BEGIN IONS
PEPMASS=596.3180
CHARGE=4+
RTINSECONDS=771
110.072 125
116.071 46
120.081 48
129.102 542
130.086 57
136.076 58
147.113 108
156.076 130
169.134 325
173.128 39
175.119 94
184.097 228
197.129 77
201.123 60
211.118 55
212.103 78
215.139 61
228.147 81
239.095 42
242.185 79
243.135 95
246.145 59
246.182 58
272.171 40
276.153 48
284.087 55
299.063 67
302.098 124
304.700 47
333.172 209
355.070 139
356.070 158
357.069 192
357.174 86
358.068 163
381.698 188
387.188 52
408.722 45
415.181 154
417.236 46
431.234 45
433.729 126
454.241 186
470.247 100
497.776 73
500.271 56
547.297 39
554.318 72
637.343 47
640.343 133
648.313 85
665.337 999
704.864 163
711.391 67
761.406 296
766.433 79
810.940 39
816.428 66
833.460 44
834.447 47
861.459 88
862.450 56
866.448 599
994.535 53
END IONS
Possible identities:
1) ARPEPNPVIEGDLKPAK(succ)HGTR, 98%
Molecular formula: C103H168N32O33
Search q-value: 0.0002
Protein: NADH dehydrogenase [ubiquinone] 1 alpha subcomplex subunit 8 (Ndufa8, Q9DCJ5)
Measured neutral mass: 2381.243 Da
Residues whose order the peaks leave open: A1-R2, P3-E4, G11-D12, P15-K17, H18-T20
Peak identities:
ion	m/z
H immonium	110.072
PV-CO internal	169.134
y1	175.119
PV internal	197.129
b2-NH3	211.118
PN internal	212.103
IE-CO internal	215.139
b2	228.147
LK internal	242.185
IE internal	243.135
b5(2+)	276.153
EGD-H2O internal	284.087
EGD internal	302.098
b6(2+)	333.172
b7(2+)	381.698
IEGD internal	415.181
b8(2+)	431.234
y7(2+)	433.729
b4	454.241
y4	470.247
y8(2+)	497.776
y9(2+)	554.318
a6	637.343
y11(2+)	640.343
b6-NH3	648.313
b6	665.337
y12(2+)	704.864
y13(2+)	761.406
y14(2+)	810.940
a8	833.460
b16-NH3(2+)	834.447
b8	861.459
y7	866.448
y8	994.535

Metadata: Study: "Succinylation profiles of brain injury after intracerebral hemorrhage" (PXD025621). Derived from Mus musculus. Experimental condition: strain: C57BL/6; material: brain tissue; treatment: sham (saline injection); time: 3 days after surgery; extract: succinyllysine-enriched peptides. The proteins had been digested by trypsin. Acquisition details: instrument Q Exactive HF, fragmentation HCD.